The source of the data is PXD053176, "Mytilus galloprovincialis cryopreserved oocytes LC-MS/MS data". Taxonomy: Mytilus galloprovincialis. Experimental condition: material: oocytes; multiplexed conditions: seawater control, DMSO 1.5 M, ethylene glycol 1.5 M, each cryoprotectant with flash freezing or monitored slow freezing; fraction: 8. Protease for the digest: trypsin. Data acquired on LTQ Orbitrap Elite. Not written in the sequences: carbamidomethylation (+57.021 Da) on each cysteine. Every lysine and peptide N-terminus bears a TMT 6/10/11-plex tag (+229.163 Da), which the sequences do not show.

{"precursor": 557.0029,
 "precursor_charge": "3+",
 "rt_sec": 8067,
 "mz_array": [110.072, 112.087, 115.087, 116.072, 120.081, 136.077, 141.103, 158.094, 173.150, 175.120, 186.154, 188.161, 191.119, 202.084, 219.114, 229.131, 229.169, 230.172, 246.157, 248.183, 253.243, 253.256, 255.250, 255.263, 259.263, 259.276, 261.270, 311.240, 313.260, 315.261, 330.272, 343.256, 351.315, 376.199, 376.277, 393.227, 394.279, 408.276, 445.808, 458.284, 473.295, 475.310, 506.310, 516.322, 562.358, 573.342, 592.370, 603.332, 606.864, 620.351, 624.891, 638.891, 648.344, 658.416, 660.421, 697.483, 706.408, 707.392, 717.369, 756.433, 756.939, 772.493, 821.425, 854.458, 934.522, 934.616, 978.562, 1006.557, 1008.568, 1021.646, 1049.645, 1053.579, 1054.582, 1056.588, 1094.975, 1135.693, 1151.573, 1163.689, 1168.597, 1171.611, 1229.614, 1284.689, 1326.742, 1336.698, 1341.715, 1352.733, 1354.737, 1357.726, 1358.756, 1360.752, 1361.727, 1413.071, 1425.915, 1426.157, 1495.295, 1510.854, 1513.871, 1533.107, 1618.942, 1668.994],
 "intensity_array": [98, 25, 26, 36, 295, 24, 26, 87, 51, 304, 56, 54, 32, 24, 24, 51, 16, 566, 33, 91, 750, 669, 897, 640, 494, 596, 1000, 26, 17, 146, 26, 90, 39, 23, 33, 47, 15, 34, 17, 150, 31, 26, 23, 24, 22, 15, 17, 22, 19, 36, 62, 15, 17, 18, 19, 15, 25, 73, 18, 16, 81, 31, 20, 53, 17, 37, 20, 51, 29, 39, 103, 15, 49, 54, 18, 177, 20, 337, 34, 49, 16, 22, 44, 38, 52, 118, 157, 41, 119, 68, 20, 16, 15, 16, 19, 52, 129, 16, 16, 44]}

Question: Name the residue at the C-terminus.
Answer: R, that is, arginine.

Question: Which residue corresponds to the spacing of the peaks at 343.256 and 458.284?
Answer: gap=115.028; residue=aspartate (D); residue mass=115.027

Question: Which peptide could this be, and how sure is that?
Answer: IDKFSNIFAR (confident)

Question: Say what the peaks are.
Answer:
- 230.172: intact tag
- 1163.689: b6
- 175.120: y1
- 120.081: imm F
- 1135.693: a6
- 458.284: b2
- 315.261: a1
- 1049.645: b5
- 343.256: b1
- 158.094: y1-NH3
- 707.392: y6
- 854.458: y7
- 229.131: y2-NH3
- 393.227: y3
- 1326.742: y9
- 1668.994: prec
- 1021.646: a5
- 620.351: y5
- 408.276: b3^2+
- 246.157: y2
- 473.295: b4-NH3^2+
- 112.087: imm R-NH3
- 516.322: b5-H2O^2+
- 376.199: y3-NH3
- 506.310: y4
- 603.332: y5-NH3
- 638.891: b7^2+
- 573.342: b6-H2O^2+